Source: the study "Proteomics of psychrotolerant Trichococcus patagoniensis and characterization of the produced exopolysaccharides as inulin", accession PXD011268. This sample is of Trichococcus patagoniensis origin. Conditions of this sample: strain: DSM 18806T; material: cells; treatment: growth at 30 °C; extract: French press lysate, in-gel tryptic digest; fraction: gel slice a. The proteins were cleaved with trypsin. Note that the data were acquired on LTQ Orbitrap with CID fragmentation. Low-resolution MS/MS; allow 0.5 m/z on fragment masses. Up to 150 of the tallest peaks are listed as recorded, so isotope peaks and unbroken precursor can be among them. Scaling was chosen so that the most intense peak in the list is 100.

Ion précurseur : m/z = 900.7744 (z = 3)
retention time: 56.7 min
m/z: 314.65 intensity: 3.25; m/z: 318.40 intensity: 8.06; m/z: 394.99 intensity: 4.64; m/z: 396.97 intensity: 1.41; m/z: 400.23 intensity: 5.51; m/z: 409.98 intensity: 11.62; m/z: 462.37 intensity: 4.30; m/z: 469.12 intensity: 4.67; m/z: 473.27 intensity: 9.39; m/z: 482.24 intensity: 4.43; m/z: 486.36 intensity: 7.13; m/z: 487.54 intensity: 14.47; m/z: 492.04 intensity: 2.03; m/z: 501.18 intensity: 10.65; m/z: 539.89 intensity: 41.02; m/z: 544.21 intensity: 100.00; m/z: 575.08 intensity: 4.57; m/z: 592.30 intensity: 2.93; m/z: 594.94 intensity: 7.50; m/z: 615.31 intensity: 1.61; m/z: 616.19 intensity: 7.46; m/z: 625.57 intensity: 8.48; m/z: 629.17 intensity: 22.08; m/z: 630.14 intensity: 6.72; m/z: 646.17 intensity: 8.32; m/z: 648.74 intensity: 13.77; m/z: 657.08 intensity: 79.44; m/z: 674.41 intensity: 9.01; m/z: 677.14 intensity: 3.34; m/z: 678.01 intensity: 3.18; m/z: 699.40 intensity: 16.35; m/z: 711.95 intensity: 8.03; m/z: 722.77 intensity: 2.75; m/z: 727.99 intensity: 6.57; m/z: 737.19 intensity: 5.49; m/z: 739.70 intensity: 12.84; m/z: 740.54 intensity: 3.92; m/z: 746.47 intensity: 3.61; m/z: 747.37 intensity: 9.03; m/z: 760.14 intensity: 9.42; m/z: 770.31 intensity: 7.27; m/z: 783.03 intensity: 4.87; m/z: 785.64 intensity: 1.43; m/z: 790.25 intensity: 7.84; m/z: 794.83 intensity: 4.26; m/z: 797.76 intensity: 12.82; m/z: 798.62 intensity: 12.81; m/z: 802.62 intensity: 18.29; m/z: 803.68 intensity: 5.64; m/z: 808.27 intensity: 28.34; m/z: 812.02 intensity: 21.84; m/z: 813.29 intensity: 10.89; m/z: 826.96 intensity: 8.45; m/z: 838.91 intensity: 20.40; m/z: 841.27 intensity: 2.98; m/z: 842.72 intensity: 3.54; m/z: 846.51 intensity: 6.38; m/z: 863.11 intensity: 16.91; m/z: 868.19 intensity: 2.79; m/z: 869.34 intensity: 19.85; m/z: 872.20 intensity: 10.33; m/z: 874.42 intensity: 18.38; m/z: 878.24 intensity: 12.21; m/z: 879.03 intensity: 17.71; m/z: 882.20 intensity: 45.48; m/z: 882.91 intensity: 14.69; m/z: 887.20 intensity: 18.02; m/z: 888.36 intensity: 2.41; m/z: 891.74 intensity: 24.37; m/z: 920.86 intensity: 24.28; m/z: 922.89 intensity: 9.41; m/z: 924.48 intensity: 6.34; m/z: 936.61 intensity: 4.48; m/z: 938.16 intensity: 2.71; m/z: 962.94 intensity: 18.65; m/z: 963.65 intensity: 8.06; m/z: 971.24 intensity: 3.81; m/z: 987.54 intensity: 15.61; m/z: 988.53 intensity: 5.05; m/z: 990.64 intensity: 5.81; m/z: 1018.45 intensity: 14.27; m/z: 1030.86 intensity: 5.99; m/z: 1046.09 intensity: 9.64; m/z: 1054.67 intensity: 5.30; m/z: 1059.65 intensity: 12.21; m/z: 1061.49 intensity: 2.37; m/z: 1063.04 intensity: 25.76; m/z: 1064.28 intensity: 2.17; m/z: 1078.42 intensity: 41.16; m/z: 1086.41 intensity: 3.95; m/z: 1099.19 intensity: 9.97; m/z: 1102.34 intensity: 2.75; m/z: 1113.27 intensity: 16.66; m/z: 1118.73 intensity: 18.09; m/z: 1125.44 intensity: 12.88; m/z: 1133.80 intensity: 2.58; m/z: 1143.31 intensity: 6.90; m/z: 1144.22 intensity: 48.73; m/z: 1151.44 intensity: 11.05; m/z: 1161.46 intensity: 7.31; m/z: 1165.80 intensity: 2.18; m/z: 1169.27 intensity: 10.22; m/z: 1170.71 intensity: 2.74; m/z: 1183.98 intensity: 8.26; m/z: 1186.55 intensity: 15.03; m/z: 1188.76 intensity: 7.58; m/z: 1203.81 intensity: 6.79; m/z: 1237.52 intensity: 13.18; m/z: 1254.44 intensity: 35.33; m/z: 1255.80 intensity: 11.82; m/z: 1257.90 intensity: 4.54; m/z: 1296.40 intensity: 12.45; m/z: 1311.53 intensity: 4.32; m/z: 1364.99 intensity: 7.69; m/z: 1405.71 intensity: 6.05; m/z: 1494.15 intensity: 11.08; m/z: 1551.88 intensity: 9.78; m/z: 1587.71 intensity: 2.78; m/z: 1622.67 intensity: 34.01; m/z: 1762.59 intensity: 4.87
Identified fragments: 592.30: y6; 1078.42: y10; 539.89: y10^2; 648.74: y12^2; 501.18: b5; 1186.55: b11; 629.17: b12^2; 1551.88: b14; 1622.67: b15; 812.02: b15^2; 1061.49: y10-NH3; 813.29: b8-NH3; 1046.09: b19-H2O^2; 473.27: a5
Candidate peptides:
1) SLEGNEEALKDAFFAPLEFGTAGMR, almost certain
Molecular formula: C120H182N30O39S
Mass error: +4.2 ppm
Share of listed intensity explained: 17%
Source protein: Phosphoglucomutase (C8U37_106131, A0A2T5IMG8)
Neutral mass: 2699.301 Da
Order not fixed by the main ion series: S1-N5, E6-D11, P16-F19, G20-R25